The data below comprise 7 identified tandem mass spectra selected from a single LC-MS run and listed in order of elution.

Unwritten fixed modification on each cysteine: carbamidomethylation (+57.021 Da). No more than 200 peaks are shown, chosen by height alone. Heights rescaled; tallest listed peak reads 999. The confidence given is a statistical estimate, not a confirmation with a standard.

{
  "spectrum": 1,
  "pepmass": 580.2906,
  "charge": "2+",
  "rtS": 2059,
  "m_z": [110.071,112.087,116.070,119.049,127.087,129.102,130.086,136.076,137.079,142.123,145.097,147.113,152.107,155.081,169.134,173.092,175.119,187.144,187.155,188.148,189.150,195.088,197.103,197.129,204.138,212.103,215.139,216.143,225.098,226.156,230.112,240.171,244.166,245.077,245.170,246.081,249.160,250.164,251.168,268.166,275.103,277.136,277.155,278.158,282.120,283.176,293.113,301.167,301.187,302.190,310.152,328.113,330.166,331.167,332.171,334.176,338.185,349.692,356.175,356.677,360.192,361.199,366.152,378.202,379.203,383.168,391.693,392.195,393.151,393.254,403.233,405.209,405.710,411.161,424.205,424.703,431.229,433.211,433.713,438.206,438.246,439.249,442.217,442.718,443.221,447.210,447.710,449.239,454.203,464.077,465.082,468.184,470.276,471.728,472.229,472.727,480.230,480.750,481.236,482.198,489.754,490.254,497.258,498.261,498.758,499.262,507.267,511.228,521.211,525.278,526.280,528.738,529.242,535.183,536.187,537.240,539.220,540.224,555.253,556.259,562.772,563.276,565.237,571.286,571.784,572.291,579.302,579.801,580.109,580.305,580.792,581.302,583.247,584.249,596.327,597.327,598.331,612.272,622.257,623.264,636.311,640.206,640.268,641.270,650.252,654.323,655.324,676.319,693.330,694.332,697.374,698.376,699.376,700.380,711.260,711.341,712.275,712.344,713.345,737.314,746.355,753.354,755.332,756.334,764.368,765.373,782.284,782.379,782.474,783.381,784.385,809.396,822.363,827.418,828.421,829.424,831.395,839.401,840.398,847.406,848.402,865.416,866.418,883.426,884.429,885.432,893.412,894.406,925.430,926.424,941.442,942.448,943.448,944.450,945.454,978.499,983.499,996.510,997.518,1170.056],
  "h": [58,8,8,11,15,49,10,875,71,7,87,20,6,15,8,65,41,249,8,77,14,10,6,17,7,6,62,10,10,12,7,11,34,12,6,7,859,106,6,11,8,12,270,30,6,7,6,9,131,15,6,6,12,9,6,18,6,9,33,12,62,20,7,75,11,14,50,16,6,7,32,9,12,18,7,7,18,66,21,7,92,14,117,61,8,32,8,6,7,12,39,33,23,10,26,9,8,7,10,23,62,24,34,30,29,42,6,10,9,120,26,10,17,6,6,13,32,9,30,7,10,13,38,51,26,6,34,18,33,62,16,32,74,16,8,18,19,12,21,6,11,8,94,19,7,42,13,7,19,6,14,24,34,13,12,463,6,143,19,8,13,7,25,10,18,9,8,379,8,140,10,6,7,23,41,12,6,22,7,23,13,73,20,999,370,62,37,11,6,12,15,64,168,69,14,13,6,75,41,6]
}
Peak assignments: y9 (883.43), immonium Y (136.08), a2 (249.16), y7 (711.34), y8 (782.38), y9 M+1 (884.43), b2 (277.16), LT-CO internal (187.14), y7 M+1 (712.34), y8 M+1 (783.38), y3 (301.19), y5 (525.28), y9(2+) (442.22), a2 M+1 (250.16), y4 (438.25), TA-CO internal (145.10), LT-CO internal M+1 (188.15), y10 (996.51), b3 (378.20), y9-H2O (865.42), immonium Y M+1 (137.08), y9-H2O(2+) (433.21), TA internal (173.09), y10-H2O(2+) (489.75), b3-H2O (360.19), y9 M+2 (885.43), LT internal (215.14), y9(2+) M+1 (442.72), immonium H (110.07), parent-H2O(2+) (571.29), y8(2+) (391.69), y1-H2O (129.10), y6 (654.32), y10 M+1 (997.52), y2 (244.17), y7(2+) (356.18), b2 M+1 (278.16), y5 M+1 (526.28), parent-H2O(2+) M+1 (571.78), y10-H2O(2+) M+1 (490.25), y9-H2O(2+) M+1 (433.71), y1 (147.11), b3-H2O M+1 (361.20), y9-H2O M+1 (866.42), y7 M+2 (713.35), y7-H2O (693.33), b4-H2O (431.23), y8-H2O (764.37), GESH internal (411.16), LT-H2O internal (197.13), y8(2+) M+1 (392.20), GP-CO internal (127.09), GP internal (155.08), y3 M+1 (302.19), y4 M+1 (439.25), LT-CO internal M+2 (189.15), y6 M+1 (655.32), y10-H2O (978.50), y7(2+) M+1 (356.68), y2-H2O (226.16), b3 M+1 (379.20), y6-H2O (636.31), y1-NH3 (130.09), HG internal (195.09), SH internal (225.10), y8 M+2 (784.39), LT internal M+1 (216.14), y8-H2O M+1 (765.37), y9(2+) M+2 (443.22), TAG internal (230.11), y3-H2O (283.18), a2 M+2 (251.17), TAG-H2O internal (212.10), SHG internal (282.12), parent-H2O(2+) M+2 (572.29), b4 (449.24), y7-H2O M+1 (694.33), SH-CO internal (197.10), y2 M+1 (245.17), y5-H2O (507.27)
Leading candidate: YLTAGESHGPK - high, 99%
Backbone bonds with an ion: 10 of 10; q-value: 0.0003

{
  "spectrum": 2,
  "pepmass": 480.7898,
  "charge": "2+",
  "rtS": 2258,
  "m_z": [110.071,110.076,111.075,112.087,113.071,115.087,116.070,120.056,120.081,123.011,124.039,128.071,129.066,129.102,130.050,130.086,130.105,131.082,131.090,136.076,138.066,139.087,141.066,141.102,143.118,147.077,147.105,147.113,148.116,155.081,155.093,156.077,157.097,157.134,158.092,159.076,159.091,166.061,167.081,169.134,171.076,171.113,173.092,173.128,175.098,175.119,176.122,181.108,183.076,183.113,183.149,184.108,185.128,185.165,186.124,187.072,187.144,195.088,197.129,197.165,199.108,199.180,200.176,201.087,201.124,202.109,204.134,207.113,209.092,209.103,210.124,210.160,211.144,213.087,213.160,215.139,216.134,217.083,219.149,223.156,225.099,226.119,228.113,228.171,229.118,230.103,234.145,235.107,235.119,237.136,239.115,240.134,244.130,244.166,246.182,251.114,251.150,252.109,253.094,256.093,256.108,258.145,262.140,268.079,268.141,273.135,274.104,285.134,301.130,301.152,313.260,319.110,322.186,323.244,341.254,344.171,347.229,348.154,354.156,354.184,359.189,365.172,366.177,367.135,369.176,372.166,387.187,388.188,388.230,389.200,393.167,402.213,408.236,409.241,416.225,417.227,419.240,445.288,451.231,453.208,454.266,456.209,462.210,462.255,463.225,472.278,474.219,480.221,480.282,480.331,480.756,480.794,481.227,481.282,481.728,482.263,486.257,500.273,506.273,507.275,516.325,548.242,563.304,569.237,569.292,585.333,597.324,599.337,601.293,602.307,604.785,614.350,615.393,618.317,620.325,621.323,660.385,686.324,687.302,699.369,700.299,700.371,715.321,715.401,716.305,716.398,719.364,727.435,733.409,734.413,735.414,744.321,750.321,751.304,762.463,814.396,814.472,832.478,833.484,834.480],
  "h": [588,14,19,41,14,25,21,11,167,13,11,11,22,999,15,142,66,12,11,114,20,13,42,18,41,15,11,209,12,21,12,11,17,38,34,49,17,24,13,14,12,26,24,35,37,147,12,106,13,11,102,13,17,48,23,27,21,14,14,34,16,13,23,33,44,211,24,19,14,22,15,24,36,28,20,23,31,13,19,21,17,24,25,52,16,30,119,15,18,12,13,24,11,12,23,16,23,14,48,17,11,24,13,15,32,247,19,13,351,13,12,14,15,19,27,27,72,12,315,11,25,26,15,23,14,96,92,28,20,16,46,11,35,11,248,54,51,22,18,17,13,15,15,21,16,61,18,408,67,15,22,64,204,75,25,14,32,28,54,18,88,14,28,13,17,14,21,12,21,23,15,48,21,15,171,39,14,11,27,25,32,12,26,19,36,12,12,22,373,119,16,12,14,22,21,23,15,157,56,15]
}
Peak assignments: y1-H2O (129.10), y7 (733.41), y1 (147.11), y6 (620.33), y8 (832.48), y1-NH3 (130.09), y7 M+1 (734.41), y2 (234.15), IGTD internal (387.19), y3 (347.23), y1-H2O M+1 (130.11), parent-NH3(2+) (472.28), y8 M+1 (833.48), b2 (228.17), b6 (614.35), y6 M+1 (621.32), b2-NH3 (211.14), y2-H2O (216.13), y5 (563.30), IGTD internal M+1 (388.19), b3 (341.25), b2-H2O (210.16), a2 (200.18), b7 (727.44), b6-NH3 (597.32), y4 (462.26), GTD internal (274.10), y7-H2O (715.40), b3-H2O (323.24), GTD-H2O internal (256.09), y7 M+2 (735.41), b8 (814.47), y8 M+2 (834.48), a3 (313.26), y7-H2O M+1 (716.40), y1 M+1 (148.12), y1-NH3 M+1 (131.09)
Leading candidate: KVIGTDISK - high, 99%
Backbone bonds with an ion: 8 of 8; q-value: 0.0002

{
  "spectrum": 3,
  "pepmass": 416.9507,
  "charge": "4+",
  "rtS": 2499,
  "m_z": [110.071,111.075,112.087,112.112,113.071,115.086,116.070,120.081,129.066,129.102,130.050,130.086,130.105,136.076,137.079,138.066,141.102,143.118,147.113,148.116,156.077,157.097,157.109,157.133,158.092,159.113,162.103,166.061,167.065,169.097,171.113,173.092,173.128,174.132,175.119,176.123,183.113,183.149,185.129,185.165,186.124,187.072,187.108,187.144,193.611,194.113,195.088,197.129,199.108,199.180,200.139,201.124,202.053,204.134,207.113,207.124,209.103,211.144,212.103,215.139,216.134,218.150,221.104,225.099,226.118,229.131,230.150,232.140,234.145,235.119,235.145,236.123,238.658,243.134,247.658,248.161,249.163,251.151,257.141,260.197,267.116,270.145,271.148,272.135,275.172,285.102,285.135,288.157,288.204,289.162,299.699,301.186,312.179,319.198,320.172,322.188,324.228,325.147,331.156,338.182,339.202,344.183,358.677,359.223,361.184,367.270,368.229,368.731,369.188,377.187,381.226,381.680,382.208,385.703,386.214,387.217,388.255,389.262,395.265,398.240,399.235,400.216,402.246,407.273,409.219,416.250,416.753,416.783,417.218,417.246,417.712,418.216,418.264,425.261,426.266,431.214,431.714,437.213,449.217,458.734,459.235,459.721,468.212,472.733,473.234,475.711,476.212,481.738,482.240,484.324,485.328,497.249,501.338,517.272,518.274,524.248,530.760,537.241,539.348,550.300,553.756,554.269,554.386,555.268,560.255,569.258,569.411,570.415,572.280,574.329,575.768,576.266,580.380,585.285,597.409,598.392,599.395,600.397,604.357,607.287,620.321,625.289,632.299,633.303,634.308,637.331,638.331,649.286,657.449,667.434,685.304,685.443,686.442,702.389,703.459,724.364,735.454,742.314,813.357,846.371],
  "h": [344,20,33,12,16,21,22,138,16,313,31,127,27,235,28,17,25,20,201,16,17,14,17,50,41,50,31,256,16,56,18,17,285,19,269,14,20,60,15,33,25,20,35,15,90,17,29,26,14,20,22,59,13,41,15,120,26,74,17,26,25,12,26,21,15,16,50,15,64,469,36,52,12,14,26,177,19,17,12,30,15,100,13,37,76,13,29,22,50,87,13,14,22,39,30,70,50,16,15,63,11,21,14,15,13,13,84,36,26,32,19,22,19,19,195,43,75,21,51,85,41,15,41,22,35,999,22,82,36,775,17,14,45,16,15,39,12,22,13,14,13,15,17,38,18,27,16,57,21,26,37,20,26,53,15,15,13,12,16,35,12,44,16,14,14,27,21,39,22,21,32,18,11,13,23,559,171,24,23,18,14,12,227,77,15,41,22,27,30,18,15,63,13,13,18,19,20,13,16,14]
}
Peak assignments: immonium H (110.07), a2 (173.13), y1 (175.12), y3 (386.21), y3(2+) (193.61), y2 (289.16), LHA internal (322.19), b3 (338.18), b2 (201.12), b9(2+) (481.74), y5-H2O (554.27), y3 M+1 (387.22), b6 (637.33), y1-NH3 (158.09), b8(2+) (431.21), b9-H2O(2+) (472.73), y2-NH3 (272.14), b4 (409.22), immonium R-NH3 (112.09), b11(2+) (575.77), b3-H2O (320.17), y3-NH3 (369.19), b6 M+1 (638.33), y5 (572.28), HAID internal (437.21), b9(2+) M+1 (482.24), b2-H2O (183.11), immonium H M+1 (111.08), y4-H2O (497.25), a2 M+1 (174.13), a4 (381.23), b7 (724.36), b11(2+) M+1 (576.27), b9-H2O(2+) M+1 (473.23), y1-H2O (157.11), y3(2+) M+1 (194.11), y6-H2O (685.30), y1 M+1 (176.12), y5-H2O M+1 (555.27), b8(2+) M+1 (431.71)
Leading candidate: SLHAIDSHTMGEPNR - high, 99%
Backbone bonds with an ion: 12 of 14; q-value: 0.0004

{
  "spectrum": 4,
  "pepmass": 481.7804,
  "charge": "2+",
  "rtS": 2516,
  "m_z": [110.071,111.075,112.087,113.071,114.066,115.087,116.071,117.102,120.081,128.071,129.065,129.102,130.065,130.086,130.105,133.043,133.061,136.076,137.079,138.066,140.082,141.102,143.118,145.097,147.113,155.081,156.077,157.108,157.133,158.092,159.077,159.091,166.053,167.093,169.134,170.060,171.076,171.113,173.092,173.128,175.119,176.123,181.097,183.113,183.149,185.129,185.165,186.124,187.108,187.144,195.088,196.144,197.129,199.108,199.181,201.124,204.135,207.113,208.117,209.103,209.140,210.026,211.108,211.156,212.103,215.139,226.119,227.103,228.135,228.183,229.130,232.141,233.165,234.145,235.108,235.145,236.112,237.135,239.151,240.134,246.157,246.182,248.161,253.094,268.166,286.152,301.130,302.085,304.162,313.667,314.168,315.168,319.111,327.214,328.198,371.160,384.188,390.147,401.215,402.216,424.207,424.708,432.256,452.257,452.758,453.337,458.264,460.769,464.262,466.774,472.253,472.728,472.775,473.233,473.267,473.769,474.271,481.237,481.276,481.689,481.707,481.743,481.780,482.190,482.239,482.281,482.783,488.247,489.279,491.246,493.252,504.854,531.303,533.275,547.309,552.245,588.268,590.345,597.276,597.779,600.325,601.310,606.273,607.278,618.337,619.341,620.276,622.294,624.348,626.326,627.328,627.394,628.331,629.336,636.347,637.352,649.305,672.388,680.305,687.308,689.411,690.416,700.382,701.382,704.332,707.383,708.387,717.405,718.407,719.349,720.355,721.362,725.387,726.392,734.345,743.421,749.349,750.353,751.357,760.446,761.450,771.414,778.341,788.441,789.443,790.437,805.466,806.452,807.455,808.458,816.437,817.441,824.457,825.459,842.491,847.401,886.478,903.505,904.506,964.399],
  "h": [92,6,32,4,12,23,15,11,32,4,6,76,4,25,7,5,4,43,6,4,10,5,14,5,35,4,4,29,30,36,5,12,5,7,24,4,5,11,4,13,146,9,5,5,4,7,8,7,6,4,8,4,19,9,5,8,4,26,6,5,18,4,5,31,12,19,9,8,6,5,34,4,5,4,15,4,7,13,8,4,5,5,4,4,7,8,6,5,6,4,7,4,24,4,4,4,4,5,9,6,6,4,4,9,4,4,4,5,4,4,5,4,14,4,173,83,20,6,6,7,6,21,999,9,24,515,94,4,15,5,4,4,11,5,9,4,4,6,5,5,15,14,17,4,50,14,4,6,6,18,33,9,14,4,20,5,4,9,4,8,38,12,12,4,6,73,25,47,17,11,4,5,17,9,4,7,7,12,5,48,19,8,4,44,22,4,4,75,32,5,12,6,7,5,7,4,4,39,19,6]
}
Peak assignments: parent(2+) (481.78), parent(2+) M+1 (482.28), parent-NH3(2+) (473.27), y1 (175.12), parent(2+) M+2 (482.78), parent-NH3(2+) M+1 (473.77), y8 (806.45), y7 (707.38), b6 (618.34), a8 (760.45), b7 (717.41), b8 (788.44), a7 (689.41), y1-NH3 (158.09), y2-NH3 (229.13), immonium R-NH3 (112.09), immonium F (120.08), y8 M+1 (807.46), y1-H2O (157.11), y7 M+1 (708.39), b8 M+1 (789.44), y6 (636.35), parent-NH3(2+) M+2 (474.27), a8 M+1 (761.45), b7 M+1 (718.41), b6-H2O (600.33), y5 (489.28), b6 M+1 (619.34), parent-H2O(2+) (472.78), b6-NH3 (601.31), VA-CO internal (143.12), b7-NH3 (700.38), a7 M+1 (690.42), VA internal (171.11), b5 (531.30), y1 M+1 (176.12), b8-NH3 (771.41), b2-NH3 (239.15), a6 (590.35), SV internal (187.11), y6 M+1 (637.35), y2 (246.16), y8 M+2 (808.46), a2 (228.18), y5-NH3 (472.25), y3-NH3 (328.20), b3 (327.21), y4 (432.26), b7-NH3 M+1 (701.38), GSVA internal (315.17)
Leading candidate: RVAFGSVAR - high, 99%
Backbone bonds with an ion: 8 of 8; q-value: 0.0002

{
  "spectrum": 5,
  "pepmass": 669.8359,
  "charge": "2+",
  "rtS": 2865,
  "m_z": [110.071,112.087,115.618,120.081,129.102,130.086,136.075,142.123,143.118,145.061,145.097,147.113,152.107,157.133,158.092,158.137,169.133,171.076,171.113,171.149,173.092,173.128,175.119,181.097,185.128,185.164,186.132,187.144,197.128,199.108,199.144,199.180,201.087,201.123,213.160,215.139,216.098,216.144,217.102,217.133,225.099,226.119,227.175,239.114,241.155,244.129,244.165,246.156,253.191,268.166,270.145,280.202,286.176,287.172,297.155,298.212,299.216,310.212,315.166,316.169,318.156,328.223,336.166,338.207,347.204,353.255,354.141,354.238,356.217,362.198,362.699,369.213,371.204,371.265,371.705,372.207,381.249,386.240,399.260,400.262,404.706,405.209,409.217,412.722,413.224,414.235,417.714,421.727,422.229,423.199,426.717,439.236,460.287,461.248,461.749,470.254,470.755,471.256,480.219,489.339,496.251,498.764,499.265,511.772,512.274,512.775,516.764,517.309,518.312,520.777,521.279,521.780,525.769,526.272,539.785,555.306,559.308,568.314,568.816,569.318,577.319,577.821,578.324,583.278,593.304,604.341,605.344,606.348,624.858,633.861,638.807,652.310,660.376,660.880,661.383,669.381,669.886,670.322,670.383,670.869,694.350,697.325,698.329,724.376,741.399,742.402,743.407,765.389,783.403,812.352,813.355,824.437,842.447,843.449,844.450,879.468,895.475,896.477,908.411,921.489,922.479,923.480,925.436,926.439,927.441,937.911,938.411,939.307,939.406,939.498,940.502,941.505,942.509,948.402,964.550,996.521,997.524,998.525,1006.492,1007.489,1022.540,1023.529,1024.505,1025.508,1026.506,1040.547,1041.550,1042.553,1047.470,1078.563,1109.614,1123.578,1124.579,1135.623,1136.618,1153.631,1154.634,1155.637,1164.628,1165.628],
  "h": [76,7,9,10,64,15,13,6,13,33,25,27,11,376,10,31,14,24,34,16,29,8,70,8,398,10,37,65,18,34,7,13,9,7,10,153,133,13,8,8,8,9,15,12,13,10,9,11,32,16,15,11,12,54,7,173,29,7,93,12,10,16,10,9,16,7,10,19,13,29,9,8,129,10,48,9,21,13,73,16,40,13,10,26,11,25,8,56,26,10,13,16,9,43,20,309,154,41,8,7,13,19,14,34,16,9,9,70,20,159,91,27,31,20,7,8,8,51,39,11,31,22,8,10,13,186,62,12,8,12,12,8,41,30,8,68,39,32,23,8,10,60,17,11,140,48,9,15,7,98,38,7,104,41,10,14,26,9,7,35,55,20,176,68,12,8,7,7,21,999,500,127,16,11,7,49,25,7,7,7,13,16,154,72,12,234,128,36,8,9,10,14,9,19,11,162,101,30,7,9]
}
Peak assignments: y8 (925.44), y9 (1024.51), b3 (216.10), y7 (812.35), b4 (315.17), y9 M+1 (1025.51), y1 (175.12), y8 M+1 (926.44), y6 (697.33), a4 (287.17), y7 M+1 (813.36), b2 (145.06), b5 (414.24), y6 M+1 (698.33), y10 (1123.58), a5 (386.24), immonium Y (136.08), y4 (496.25), y8 M+2 (927.44), b4 M+1 (316.17), y9 M+2 (1026.51), y5 (583.28), y3 (409.22), y1-NH3 (158.09), y10 M+1 (1124.58), b3 M+1 (217.10), y8-NH3 (908.41), immonium R-NH3 (112.09), b4-H2O (297.16), y9-H2O M+1 (1007.49), y9-H2O (1006.49)
Leading candidate: SGAVVIDNSSAYR - fairly high, 90%
Backbone bonds with an ion: 10 of 12; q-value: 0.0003
Looks chimeric with: TAAENDFVTLKK/2 at m/z 668.86, with y1 (147.11), b2 (173.09), b3 (244.13), y4 (489.34), y8 (964.55), y10 (1164.63)

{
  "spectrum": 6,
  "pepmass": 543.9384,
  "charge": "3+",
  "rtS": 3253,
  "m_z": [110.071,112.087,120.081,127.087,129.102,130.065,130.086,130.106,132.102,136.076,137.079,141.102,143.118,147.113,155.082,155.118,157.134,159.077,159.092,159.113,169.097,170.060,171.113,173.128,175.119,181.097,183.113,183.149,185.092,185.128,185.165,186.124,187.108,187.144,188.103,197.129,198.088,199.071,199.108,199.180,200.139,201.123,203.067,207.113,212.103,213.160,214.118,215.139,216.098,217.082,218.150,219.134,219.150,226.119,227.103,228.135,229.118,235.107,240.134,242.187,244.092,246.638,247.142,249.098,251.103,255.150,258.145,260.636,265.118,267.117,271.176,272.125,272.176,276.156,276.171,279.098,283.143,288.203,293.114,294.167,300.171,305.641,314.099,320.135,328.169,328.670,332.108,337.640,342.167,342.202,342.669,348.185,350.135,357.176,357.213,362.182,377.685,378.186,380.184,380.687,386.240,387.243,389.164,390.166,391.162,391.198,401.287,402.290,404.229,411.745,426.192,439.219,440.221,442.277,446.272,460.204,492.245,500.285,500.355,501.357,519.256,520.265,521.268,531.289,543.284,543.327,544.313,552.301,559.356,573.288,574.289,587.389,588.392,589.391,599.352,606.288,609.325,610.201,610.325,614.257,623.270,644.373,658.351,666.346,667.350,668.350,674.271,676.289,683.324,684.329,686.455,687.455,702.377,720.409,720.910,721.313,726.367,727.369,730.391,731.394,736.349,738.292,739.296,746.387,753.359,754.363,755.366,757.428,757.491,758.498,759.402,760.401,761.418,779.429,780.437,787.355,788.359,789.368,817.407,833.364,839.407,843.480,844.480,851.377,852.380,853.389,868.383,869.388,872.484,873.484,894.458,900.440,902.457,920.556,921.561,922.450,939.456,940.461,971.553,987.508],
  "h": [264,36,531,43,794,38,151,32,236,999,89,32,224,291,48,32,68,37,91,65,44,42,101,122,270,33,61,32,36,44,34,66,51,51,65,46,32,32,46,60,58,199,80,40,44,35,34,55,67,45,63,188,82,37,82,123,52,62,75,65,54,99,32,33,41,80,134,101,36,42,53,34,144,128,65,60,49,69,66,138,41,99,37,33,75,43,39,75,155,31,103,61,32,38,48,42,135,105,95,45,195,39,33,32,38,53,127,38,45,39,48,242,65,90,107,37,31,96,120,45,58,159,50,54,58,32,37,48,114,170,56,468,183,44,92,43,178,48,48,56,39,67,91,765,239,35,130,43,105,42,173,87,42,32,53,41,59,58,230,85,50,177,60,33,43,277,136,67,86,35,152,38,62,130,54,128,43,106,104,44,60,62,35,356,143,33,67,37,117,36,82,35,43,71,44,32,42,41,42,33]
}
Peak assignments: immonium Y (136.08), y1-H2O (129.10), y6 (666.35), b7 (851.38), y1 (147.11), y3 (439.22), y6 M+1 (667.35), y5 (609.33), b5 (573.29), y1-NH3 (130.09), b7 M+1 (852.38), y2-H2O (258.15), y7 (779.43), y2 (276.16), LGG internal (228.14), immonium Y M+1 (137.08), y8 (894.46), y3 M+1 (440.22), b2 (242.19), y7-H2O (761.42), b5 M+1 (574.29), y7 M+1 (780.44), GGLY internal (391.20), b6 (736.35), b7(2+) (426.19), y5 M+1 (610.33), b3 (357.21), y4 (552.30), b7-H2O (833.36), DTD internal (332.11), DTD-H2O internal (314.10), KDTD internal (460.20), y6 M+2 (668.35), b7 M+2 (853.39), y1-H2O M+1 (130.11)
Leading candidate: IKDTDYDLGGLYEK - high, 99%
Backbone bonds with an ion: 11 of 13; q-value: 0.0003

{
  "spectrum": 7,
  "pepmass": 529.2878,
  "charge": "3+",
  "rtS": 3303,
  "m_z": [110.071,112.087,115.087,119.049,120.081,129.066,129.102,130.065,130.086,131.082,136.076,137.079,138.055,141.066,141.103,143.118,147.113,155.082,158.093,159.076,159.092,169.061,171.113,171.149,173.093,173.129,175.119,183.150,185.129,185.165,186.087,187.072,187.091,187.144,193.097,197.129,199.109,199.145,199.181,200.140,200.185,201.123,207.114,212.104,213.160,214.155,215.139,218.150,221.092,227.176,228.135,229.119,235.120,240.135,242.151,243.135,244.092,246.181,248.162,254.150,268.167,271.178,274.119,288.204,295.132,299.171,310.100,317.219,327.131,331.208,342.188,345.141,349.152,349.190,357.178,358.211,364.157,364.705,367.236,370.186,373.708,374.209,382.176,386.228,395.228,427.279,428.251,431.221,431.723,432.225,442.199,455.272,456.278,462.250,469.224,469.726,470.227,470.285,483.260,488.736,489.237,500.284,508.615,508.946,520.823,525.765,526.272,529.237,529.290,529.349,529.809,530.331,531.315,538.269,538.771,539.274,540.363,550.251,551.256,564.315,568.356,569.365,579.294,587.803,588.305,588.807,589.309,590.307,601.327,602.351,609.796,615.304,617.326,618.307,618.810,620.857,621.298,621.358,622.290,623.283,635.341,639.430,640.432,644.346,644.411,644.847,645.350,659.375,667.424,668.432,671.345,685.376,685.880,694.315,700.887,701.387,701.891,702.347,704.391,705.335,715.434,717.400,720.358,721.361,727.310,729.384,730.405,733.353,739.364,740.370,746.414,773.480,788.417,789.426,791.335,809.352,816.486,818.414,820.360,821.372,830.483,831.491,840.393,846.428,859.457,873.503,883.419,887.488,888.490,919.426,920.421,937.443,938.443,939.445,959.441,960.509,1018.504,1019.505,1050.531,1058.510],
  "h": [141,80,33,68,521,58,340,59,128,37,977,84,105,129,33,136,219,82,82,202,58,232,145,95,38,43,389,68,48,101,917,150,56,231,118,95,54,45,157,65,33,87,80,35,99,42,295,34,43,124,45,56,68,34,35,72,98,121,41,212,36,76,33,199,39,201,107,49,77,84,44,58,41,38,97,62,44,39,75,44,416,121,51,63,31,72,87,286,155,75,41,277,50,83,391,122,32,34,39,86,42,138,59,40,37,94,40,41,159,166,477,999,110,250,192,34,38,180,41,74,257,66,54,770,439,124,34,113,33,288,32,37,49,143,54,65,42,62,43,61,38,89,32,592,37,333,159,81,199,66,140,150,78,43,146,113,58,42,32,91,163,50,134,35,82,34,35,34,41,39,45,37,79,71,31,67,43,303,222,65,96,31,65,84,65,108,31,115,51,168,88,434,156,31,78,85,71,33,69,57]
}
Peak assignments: b2 (186.09), y10(2+) (587.80), y11(2+) (644.35), y10(2+) M+1 (588.31), y6(2+) (373.71), y1 (175.12), y11(2+) M+1 (644.85), y7(2+) (431.22), y9(2+) (538.27), b2-NH3 (169.06), b3 (299.17), y9(2+) M+1 (538.77), y11(2+) M+2 (645.35), parent(3+) (529.29), y7(2+) M+1 (431.72), y12(2+) (700.89), y10(2+) M+2 (588.81), y6(2+) M+1 (374.21), y12(2+) M+1 (701.39), y8(2+) (488.74), a2 (158.09), immonium R-NH3 (112.09), y8-NH3 (959.44), a3 (271.18), y7(2+) M+2 (432.23), y12(2+) M+2 (701.89), y9-NH3 (1058.51), b2 M+1 (187.09), y10-NH3(2+) (579.29), y6 (746.41), y8(2+) M+1 (489.24), y11-H2O(2+) (635.34), y9(2+) M+2 (539.27), y10(2+) M+3 (589.31), y6-NH3 (729.38), y4-NH3 (470.29), y5-NH3 (601.33), b4-NH3 (395.23)
Leading candidate: ANILVVDDQMGVRR - high, 99%
Backbone bonds with an ion: 8 of 13; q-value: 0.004
Looks chimeric with: AVVEEIIER/2 at m/z 529.30, with b2 (171.11), y4 (530.33), y5 (659.38), y6 (788.42), y7 (887.49)

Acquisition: Proteins were subjected to digestion with trypsin. MS/MS on Orbitrap Exploris 480, fragmentation by HCD.